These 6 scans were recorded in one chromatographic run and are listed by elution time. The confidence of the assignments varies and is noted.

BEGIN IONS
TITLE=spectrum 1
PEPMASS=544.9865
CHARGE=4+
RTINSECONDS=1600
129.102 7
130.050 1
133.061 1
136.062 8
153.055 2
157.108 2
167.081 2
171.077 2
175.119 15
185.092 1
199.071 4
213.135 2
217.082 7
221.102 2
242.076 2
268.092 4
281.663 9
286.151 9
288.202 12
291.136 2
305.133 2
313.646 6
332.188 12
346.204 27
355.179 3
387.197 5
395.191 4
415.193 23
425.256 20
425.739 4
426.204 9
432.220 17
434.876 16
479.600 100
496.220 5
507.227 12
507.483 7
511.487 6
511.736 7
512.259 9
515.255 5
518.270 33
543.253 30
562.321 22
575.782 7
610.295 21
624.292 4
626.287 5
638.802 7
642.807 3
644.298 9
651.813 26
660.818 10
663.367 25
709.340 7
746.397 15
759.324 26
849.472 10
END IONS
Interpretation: REEQTDTS[Phospho]DGESVTHHIR
Est. probability: 0.90
Other contenders: REEQTDT[Phospho]SDGESVTHHIR - 0.05
The site of the modification is ambiguous.
Modifications: phosphorylation on S8 | Molecular formula: C83H134N29O38P | Intensity explained: 47% | Bonds covered: 13 of 17
What each peak is, taking the likeliest candidate: 175.119 -> y1 | 288.202 -> y2 | 213.135 -> y3++ | 562.321 -> y4 | 281.663 -> y4++ | 663.367 -> y5 | 332.188 -> y5++ | 849.472 -> y7 | 518.270 -> y9++ | 575.782 -> y10++ | 286.151 -> b2 | 415.193 -> b3 | 543.253 -> b4 | 644.298 -> b5 | 759.324 -> b6 | 157.108 -> y1-H2O | 610.295 -> y11-H3PO4++ | 660.818 -> y12-H3PO4++ | 626.287 -> b5-H2O | 313.646 -> b5-H2O++ | 387.197 -> a3 | 515.255 -> a4 | 199.071 -> TD-H2O internal | 217.082 -> TD internal

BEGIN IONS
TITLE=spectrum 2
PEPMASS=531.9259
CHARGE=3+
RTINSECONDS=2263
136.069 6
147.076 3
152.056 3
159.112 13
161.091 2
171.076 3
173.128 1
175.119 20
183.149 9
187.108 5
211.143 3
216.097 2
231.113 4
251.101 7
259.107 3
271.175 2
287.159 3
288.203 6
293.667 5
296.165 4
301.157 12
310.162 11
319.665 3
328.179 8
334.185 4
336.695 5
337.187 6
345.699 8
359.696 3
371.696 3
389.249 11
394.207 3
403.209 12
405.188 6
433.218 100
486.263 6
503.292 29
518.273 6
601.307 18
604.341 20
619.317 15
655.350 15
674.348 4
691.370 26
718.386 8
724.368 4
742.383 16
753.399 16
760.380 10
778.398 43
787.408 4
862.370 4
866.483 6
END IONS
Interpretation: S[Phospho]PTHLTVSSTNTLR
Est. probability: 0.85
Other contenders: SPT[Phospho]HLTVSSTNTLR - 0.15
The site of the modification is ambiguous.
Modifications: phosphorylation on S1 | Molecular formula: C63H109N20O26P | Intensity explained: 47% | Bonds covered: 7 of 13
What each peak is, taking the likeliest candidate: 175.119 -> y1 | 288.203 -> y2 | 389.249 -> y3 | 503.292 -> y4 | 604.341 -> y5 | 691.370 -> y6 | 778.398 -> y7 | 271.175 -> y2-NH3 | 486.263 -> y4-NH3 | 293.667 -> y5-H2O++ | 674.348 -> y6-NH3 | 337.187 -> y6-H2O++ | 405.188 -> b4-H3PO4 | 518.273 -> b5-H3PO4 | 619.317 -> b6-H3PO4 | 310.162 -> b6-H3PO4++ | 718.386 -> b7-H3PO4 | 359.696 -> b7-H3PO4++ | 403.209 -> b8-H3PO4++ | 159.112 -> VS-CO internal | 187.108 -> VS internal | 216.097 -> TN internal

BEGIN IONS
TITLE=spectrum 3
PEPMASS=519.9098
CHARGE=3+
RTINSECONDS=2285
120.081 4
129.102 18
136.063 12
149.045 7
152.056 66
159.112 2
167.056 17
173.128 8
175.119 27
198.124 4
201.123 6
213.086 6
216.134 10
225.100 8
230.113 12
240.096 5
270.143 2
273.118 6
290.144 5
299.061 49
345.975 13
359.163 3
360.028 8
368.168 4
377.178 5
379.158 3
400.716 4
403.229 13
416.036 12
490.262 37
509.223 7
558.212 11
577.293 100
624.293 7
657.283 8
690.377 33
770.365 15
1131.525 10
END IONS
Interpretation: LSKS[Phospho]DEQLSSLDR
Est. probability: 0.95
Other contenders: LS[Phospho]KSDEQLSSLDR - 0.05
The site of the modification is ambiguous.
Modifications: phosphorylation on S4 | Molecular formula: C60H105N18O28P | Intensity explained: 50% | Bonds covered: 7 of 12
What each peak is, taking the likeliest candidate: 175.119 -> y1 | 290.144 -> y2 | 403.229 -> y3 | 490.262 -> y4 | 577.293 -> y5 | 690.377 -> y6 | 201.123 -> b2 | 273.118 -> y2-NH3 | 400.716 -> y7-H2O++ | 1131.525 -> y10-H3PO4 | 240.096 -> b4-NH3++ | 770.365 -> b7-H3PO4 | 173.128 -> a2 | 198.124 -> SK-H2O internal | 216.134 -> SK internal

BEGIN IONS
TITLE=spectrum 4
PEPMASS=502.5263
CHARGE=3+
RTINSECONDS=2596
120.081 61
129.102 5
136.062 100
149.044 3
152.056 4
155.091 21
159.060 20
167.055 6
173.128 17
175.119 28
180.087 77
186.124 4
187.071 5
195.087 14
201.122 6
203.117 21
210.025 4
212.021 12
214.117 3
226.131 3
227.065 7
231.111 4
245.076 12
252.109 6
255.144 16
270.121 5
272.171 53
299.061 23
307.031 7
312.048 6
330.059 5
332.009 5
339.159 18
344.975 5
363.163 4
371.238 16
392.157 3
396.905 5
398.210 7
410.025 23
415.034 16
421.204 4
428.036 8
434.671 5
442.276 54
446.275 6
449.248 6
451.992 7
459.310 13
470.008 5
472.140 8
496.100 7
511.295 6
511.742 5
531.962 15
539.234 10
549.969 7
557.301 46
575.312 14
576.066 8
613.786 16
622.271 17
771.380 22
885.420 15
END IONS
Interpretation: T[Phospho]FGHNT[Phospho]MDAVPR
Est. probability: 0.99
Other contenders: none
Modifications: phosphorylation on T1 and phosphorylation on T6 | Molecular formula: C57H90N18O24P2S | Intensity explained: 37% | Bonds covered: 5 of 11
What each peak is: 175.119 -> y1 | 272.171 -> y2 | 371.238 -> y3 | 186.124 -> y3++ | 442.276 -> y4 | 557.301 -> y5 | 255.144 -> y2-NH3 | 771.380 -> y7-H3PO4 | 885.420 -> y8-H3PO4 | 511.742 -> y9-H3PO4++ | 613.786 -> y11-H3PO4++ | 231.111 -> b2-H3PO4 | 539.234 -> b5-H3PO4 | 270.121 -> b5-H3PO4++ | 120.081 -> F immonium

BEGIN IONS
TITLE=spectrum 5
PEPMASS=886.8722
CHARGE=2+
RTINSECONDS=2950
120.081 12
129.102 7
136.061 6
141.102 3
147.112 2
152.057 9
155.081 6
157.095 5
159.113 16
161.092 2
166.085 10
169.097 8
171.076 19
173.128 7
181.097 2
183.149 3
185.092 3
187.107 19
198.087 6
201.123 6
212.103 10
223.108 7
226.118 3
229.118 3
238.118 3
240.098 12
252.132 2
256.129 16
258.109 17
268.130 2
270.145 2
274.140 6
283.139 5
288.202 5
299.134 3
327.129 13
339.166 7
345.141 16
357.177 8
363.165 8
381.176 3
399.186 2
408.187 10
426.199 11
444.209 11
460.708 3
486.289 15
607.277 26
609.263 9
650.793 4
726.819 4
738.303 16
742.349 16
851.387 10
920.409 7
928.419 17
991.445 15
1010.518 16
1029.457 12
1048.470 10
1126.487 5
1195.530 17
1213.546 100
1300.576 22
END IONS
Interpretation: VSSTSPSTGEHELS[Phospho]AGF
Est. probability: 0.95
Other contenders: none
Modifications: phosphorylation on S14 | Molecular formula: C71H110N19O32P | Intensity explained: 51% | Bonds covered: 4 of 16
What each peak is: 166.085 -> y1 | 223.108 -> y2 | 187.107 -> b2 | 274.140 -> b3 | 363.165 -> y4-H3PO4 | 742.349 -> y7-H3PO4 | 928.419 -> y9-H3PO4 | 1029.457 -> y10-H3PO4 | 1213.546 -> y12-H3PO4 | 607.277 -> y12-H3PO4++ | 1300.576 -> y13-H3PO4 | 650.793 -> y13-H3PO4++ | 169.097 -> b2-H2O | 256.129 -> b3-H2O | 357.177 -> b4-H2O | 444.209 -> b5-H2O | 726.819 -> b15-H3PO4++ | 159.113 -> a2 | 157.095 -> SP-CO internal | 185.092 -> SP internal | 609.263 -> PSTGEH internal | 120.081 -> F immonium

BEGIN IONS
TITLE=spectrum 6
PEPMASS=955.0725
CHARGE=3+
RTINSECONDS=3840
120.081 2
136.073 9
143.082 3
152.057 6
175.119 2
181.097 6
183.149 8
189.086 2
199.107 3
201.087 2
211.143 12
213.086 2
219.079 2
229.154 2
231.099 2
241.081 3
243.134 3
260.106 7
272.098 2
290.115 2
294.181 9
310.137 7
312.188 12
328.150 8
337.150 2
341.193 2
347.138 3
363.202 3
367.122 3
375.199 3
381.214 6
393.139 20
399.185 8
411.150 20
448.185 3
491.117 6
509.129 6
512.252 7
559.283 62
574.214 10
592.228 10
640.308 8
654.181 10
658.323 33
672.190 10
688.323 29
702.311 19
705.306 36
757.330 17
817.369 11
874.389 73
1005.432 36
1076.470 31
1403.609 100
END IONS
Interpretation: EES[Phospho]TYLPLTSMQPTEAMGEEPSRAE
Est. probability: 0.70
Other contenders: EEST[Phospho]YLPLTSMQPTEAMGEEPSRAE - 0.20
The site of the modification is ambiguous.
What each peak is, taking the likeliest candidate: 375.199 -> y3 | 559.283 -> y5 | 688.323 -> y6 | 817.369 -> y7 | 874.389 -> y8 | 1005.432 -> y9 | 1076.470 -> y10 | 1403.609 -> y13 | 702.311 -> y13++ | 201.087 -> y2-H2O | 757.330 -> y14-H2O++ | 241.081 -> b2-H2O | 509.129 -> b4-H2O | 592.228 -> b5-H3PO4 | 672.190 -> b5-H2O | 705.306 -> b6-H3PO4 | 231.099 -> a2 | 181.097 -> PT-H2O internal | 183.149 -> LP-CO internal | 189.086 -> TS internal | 199.107 -> PT internal | 211.143 -> LP internal | 219.079 -> SM internal | 260.106 -> MQ internal | 328.150 -> PTE internal | 341.193 -> PSR internal | 347.138 -> SMQ internal | 399.185 -> PTEA internal | 448.185 -> TSMQ internal | 658.323 -> PLTSMQ internal

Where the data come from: Biological source: Homo sapiens. Experimental condition: material: cancer cell line. enzyme=trypsin. Source instrument: Q Exactive Plus.